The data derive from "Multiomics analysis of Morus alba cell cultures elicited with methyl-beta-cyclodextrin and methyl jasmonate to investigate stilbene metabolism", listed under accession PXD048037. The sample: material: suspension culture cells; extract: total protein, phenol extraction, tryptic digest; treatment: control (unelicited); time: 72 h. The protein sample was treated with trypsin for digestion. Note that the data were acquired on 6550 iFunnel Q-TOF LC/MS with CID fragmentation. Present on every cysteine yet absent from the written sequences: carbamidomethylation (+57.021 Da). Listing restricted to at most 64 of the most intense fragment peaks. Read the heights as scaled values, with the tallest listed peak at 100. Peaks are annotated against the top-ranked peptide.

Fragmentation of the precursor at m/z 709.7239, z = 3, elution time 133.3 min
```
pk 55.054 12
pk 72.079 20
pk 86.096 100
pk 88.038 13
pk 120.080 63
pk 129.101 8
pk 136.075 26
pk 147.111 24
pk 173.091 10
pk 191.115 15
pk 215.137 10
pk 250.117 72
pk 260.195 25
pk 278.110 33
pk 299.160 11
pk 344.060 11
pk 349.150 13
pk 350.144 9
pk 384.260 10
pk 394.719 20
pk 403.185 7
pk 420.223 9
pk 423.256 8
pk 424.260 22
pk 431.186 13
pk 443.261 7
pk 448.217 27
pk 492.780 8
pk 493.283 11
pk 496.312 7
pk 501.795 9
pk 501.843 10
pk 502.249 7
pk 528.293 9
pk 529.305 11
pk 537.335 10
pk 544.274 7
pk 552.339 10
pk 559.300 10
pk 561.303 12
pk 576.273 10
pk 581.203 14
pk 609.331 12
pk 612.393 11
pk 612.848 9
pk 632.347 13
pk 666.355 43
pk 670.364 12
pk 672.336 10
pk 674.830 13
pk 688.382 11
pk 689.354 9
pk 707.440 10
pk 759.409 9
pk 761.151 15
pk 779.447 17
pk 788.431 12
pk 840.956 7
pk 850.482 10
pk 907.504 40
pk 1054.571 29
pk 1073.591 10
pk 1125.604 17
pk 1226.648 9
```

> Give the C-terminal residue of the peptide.
K = lysine.

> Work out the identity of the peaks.
72.079 = imm(V), 86.096 = imm(L/I), 120.080 = imm(F), 129.101 = y1-H2O, 136.075 = imm(Y), 147.111 = y1, 173.091 = int. TA, 215.137 = int. IT, 250.117 = a2, 260.195 = y2, 278.110 = b2, 349.150 = b3, 420.223 = a4, 423.256 = y3, 431.186 = b4-NH3, 448.217 = b4, 544.274 = b5-NH3, 561.303 = b5, 609.331 = y4, 632.347 = b6, 666.355 = y5, 670.364 = y12++, 672.336 = b7-NH3, 689.354 = b7, 779.447 = y6, 788.431 = b8, 850.482 = y7, 907.504 = y8, 1054.571 = y9, 1073.591 = b11, 1125.604 = y10, 1226.648 = y11

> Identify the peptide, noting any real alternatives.
NYAVIAGVITAFGALGWYLK
Match confidence: high

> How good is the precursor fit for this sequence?
The computed m/z is 709.7261; the error is therefore -3.1 ppm.

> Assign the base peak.
The ion imm(L/I) accounts for m/z 86.096: the immonium ion of leucine or isoleucine.